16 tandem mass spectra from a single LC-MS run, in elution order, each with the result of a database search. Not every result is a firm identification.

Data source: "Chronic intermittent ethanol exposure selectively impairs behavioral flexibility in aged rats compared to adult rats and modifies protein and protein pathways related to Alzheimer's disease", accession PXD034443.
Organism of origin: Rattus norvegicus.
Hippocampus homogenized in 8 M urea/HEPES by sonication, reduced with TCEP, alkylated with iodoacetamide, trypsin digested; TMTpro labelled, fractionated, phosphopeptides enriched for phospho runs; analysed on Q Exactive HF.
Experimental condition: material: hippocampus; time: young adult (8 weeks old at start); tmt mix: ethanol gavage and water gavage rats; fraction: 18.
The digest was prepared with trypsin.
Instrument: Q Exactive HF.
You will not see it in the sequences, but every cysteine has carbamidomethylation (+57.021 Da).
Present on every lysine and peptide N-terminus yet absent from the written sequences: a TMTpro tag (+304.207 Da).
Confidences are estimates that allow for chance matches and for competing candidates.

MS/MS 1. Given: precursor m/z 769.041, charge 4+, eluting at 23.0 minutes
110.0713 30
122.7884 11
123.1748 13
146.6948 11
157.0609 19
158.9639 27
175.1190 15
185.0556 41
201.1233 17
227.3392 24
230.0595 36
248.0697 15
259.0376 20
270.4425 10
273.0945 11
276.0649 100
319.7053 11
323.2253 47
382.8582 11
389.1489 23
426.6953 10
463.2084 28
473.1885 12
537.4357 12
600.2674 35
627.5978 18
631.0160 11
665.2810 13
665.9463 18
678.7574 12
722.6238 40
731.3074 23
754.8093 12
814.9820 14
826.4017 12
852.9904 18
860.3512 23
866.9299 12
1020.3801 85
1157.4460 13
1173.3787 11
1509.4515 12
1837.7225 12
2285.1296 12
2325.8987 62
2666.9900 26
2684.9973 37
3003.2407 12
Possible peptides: {"CDLEDDCGDNSDESHCEMHQCR": "probable"}
Annotated peaks:
m/z 1020.38: y(7)+
m/z 600.27: y(4)+
m/z 110.07: H immonium
m/z 463.21: y(3)+
m/z 860.35: y(6)+
m/z 731.31: y(5)+
m/z 175.12: y(1)+
m/z 1157.45: y(8)+
m/z 473.19: internal-DLED

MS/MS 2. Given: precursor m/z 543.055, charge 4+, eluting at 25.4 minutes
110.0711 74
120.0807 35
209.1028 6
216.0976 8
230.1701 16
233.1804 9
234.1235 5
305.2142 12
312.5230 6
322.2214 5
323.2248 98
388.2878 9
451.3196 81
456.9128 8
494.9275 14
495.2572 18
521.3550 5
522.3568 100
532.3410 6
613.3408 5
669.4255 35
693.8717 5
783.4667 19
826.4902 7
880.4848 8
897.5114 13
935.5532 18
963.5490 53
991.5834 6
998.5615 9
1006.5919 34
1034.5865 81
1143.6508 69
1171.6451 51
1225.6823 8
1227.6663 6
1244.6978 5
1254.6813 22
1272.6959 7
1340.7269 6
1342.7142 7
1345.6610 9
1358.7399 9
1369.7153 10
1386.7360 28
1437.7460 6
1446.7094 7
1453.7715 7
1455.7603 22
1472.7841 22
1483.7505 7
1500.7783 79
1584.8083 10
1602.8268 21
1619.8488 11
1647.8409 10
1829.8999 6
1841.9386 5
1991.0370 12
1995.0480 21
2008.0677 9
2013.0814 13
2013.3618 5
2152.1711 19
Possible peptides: no reliable match

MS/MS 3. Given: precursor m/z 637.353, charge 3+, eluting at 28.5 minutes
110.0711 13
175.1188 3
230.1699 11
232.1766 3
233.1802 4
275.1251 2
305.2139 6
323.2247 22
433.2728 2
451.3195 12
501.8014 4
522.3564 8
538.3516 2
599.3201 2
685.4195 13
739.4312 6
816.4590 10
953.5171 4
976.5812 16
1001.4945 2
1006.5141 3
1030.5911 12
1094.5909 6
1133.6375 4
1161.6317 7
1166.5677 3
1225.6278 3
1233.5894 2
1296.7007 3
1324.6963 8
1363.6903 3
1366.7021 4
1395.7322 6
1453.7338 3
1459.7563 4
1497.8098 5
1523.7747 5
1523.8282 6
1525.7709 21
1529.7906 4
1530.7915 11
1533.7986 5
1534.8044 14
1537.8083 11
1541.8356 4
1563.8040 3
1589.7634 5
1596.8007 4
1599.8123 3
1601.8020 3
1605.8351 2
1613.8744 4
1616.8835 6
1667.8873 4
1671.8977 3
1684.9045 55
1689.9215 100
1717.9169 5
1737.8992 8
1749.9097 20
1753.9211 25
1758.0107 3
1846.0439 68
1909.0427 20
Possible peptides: {"AGEEIHFHFSK": "unlikely"}
Annotated peaks:
m/z 1534.80: y(10)+
m/z 685.42: y(3)+
m/z 110.07: H immonium
m/z 451.32: y(1)+
m/z 305.21: whole tag
m/z 1225.63: b(8)+
m/z 433.27: b(2)+
m/z 538.35: y(2)+

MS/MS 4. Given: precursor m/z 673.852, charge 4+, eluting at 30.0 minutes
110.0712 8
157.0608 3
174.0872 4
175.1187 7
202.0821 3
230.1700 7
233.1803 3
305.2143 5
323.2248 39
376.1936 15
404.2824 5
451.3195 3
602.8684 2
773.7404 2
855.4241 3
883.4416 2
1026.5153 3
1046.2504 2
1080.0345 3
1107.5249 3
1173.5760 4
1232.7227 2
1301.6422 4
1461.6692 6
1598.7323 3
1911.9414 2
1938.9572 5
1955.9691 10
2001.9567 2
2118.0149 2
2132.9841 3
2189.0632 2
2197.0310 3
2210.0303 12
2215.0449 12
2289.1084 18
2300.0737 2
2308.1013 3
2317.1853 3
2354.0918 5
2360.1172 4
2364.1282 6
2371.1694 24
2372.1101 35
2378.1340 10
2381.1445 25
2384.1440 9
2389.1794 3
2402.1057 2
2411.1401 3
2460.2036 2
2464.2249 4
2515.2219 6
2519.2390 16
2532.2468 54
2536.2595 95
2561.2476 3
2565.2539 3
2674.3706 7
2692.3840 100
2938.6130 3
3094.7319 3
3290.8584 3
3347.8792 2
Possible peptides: unidentified

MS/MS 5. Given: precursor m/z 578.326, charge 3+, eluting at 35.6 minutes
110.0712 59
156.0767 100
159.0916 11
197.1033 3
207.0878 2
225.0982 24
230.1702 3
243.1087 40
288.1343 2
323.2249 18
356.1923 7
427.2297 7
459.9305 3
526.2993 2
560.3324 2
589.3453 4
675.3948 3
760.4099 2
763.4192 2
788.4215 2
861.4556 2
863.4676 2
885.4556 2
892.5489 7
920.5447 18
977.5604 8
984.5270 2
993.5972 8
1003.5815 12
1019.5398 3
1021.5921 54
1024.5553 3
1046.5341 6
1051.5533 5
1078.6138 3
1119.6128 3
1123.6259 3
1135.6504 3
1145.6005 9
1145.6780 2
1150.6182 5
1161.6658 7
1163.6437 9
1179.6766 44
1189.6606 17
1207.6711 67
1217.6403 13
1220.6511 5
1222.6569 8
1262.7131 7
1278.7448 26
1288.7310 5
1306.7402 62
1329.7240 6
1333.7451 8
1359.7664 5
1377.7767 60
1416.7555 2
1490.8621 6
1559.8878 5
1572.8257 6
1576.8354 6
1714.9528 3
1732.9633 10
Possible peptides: unknown

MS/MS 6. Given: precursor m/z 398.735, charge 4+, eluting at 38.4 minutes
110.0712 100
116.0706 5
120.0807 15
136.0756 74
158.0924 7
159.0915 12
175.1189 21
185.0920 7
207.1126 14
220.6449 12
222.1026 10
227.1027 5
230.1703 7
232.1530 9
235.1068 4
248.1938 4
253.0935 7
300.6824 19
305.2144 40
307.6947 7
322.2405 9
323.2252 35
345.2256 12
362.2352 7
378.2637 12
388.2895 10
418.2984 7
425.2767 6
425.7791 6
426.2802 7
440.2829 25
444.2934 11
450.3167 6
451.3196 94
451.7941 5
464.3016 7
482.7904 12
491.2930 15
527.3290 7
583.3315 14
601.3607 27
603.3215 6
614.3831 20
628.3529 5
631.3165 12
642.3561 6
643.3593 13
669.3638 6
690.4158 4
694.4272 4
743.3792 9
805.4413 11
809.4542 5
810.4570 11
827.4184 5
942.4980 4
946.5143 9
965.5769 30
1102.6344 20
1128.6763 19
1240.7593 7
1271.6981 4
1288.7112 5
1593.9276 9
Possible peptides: unassigned

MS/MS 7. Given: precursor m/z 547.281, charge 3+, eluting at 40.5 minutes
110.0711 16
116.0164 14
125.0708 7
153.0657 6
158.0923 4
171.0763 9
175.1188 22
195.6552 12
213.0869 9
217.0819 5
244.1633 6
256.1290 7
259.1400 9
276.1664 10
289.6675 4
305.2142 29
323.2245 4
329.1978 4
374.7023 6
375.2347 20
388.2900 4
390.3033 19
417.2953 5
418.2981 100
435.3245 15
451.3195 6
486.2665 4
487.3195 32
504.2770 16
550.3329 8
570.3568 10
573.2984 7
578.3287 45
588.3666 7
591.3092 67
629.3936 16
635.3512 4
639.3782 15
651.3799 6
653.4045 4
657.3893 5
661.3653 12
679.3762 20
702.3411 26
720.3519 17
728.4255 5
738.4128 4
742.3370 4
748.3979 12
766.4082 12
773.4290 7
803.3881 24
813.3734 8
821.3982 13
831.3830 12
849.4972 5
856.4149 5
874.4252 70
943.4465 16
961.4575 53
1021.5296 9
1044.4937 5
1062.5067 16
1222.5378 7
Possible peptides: no confident match

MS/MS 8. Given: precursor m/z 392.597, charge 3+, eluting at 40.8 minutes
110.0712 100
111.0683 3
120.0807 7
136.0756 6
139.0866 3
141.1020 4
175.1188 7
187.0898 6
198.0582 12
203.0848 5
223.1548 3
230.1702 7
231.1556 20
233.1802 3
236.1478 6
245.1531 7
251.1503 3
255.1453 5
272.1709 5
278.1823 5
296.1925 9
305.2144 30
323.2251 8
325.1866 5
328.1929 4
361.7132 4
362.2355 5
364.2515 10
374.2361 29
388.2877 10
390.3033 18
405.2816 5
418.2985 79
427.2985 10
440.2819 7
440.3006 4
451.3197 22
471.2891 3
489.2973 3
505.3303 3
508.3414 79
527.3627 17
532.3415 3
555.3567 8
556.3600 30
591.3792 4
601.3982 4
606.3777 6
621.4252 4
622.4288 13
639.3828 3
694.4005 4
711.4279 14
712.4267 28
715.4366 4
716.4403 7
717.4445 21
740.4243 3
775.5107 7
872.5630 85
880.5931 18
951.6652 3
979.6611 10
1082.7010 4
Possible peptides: unknown

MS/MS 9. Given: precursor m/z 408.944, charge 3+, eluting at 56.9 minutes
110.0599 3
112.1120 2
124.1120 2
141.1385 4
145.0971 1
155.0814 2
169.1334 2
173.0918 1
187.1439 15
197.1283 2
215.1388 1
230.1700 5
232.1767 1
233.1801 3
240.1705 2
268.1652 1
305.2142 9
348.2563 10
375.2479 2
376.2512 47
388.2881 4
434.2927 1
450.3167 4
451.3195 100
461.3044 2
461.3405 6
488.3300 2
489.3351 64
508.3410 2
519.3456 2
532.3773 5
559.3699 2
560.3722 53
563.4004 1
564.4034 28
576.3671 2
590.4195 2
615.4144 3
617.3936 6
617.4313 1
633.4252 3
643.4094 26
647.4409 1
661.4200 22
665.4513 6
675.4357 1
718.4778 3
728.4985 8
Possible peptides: unassigned

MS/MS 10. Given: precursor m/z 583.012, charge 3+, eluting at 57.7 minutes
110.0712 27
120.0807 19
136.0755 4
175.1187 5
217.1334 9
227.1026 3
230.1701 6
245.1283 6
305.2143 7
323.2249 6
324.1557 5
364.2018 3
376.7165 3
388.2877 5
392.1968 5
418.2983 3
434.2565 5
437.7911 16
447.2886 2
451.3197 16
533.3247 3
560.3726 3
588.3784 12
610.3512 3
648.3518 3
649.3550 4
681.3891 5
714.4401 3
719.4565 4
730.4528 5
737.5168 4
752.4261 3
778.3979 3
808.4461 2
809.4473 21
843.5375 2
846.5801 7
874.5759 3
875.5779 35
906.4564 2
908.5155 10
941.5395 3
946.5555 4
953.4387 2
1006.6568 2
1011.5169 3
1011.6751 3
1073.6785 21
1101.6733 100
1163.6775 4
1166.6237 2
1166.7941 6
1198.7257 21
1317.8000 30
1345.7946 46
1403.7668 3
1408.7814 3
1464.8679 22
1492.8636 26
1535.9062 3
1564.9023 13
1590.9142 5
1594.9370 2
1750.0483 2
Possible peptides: no reliable match

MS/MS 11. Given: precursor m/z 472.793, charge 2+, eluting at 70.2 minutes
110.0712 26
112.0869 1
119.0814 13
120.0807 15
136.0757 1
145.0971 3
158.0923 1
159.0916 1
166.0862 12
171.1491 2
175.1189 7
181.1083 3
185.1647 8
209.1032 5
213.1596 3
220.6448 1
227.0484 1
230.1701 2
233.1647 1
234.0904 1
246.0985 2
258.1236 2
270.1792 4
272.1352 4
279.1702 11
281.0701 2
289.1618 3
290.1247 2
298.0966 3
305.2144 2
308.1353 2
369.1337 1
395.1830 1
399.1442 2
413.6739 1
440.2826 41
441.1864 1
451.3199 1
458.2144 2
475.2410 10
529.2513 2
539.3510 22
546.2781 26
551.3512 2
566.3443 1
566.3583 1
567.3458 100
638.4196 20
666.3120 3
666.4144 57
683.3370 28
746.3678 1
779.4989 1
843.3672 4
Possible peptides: no reliable match

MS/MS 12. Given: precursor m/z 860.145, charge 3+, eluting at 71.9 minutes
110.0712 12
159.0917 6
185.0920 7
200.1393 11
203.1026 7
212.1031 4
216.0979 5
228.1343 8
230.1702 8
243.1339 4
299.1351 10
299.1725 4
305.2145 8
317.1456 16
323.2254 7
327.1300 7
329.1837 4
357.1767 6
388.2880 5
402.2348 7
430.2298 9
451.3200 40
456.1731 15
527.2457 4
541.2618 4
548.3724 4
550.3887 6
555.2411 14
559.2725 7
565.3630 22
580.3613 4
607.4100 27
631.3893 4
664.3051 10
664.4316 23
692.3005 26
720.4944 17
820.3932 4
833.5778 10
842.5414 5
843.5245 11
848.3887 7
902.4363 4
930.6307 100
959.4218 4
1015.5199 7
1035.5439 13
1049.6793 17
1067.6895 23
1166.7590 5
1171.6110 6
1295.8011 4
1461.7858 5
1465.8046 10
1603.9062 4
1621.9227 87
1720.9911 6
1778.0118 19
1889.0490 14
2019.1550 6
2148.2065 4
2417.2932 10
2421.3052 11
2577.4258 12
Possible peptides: unidentified

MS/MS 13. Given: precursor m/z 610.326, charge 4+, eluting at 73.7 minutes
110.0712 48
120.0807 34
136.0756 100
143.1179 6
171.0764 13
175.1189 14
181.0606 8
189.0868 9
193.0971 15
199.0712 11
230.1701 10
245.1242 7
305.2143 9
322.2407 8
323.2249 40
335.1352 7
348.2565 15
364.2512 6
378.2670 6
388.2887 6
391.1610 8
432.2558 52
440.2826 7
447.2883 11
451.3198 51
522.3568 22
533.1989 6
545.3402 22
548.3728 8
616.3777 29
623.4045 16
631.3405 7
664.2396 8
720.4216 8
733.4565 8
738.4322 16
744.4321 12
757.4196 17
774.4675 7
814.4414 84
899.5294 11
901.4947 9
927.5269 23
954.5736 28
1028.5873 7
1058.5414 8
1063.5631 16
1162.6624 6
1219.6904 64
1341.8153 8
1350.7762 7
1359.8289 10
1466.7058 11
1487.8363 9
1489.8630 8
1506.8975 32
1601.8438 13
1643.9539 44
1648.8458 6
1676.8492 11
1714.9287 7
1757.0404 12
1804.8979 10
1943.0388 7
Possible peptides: {"ESGYNMIHFTPLQALGLSR": "probable"}
Annotated peaks:
m/z 136.08: Y immonium
m/z 432.26: y(4)+
m/z 110.07: H immonium
m/z 120.08: F immonium
m/z 616.38: y(6)+
m/z 954.57: y(9)+
m/z 545.34: y(5)+
m/z 175.12: y(1)+
m/z 744.43: y(7)+
m/z 1676.85: b(12)-H2O+
m/z 1466.71: b(10)-H2O+
m/z 1804.90: b(13)-H2O+
m/z 305.21: whole tag
m/z 335.14: internal-GYN
m/z 245.12: y(2)-NH3+

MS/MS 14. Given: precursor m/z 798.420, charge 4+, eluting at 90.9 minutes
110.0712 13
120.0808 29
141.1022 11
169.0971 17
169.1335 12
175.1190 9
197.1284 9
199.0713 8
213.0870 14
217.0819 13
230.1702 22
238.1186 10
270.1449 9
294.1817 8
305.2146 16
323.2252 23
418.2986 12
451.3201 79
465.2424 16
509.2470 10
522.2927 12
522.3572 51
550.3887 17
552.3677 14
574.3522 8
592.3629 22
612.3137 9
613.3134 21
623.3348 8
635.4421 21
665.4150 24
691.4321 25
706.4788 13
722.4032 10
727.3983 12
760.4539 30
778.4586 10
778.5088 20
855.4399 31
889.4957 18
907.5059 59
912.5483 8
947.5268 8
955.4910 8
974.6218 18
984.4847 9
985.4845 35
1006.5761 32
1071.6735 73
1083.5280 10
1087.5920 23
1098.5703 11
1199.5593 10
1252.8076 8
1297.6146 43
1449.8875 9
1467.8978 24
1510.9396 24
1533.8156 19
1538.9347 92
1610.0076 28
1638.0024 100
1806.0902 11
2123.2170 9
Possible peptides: unidentified
A peptide near this m/z would explain some peaks: GVAGALRPLLQSAVPATSEPPVLDVK/4 at m/z 799.23, with y(1)+ 451.32, y(2)+ 550.39, y(3)+ 665.42, y(6)+ 974.62, y(7)+ 1071.67, b(10)+ 1252.81, b(12)+ 1467.90, b(13)+ 1538.93, b(14)+ 1638.00, b(16)+ 1806.09, b(19)+ 2123.22

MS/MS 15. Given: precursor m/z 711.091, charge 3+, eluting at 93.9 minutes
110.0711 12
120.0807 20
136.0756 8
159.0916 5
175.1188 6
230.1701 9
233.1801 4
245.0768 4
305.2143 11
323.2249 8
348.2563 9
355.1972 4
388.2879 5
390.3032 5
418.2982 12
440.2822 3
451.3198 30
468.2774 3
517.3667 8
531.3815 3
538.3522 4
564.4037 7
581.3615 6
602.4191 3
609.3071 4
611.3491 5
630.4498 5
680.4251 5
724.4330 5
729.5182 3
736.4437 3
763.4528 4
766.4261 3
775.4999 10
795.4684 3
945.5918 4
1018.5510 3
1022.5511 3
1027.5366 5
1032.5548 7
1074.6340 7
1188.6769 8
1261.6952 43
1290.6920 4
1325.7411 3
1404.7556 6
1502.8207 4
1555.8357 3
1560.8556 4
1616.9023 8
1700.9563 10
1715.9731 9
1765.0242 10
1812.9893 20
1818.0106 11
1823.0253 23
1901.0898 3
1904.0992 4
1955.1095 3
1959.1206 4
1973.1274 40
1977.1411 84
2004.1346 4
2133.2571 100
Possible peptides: unknown

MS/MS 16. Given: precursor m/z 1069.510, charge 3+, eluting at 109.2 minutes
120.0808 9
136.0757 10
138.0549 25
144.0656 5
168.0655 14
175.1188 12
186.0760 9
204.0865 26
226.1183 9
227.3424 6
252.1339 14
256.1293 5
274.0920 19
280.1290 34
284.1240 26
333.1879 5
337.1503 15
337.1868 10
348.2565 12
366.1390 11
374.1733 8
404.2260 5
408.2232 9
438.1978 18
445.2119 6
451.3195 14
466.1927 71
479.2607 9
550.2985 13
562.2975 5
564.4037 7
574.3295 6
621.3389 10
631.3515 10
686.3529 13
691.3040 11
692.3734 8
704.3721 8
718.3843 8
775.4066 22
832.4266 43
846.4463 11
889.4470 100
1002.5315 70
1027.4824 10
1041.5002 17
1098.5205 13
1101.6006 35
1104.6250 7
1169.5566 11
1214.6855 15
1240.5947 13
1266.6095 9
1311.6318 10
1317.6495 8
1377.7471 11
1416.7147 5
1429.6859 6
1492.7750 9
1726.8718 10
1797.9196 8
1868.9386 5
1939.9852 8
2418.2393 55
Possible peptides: no peptide assigned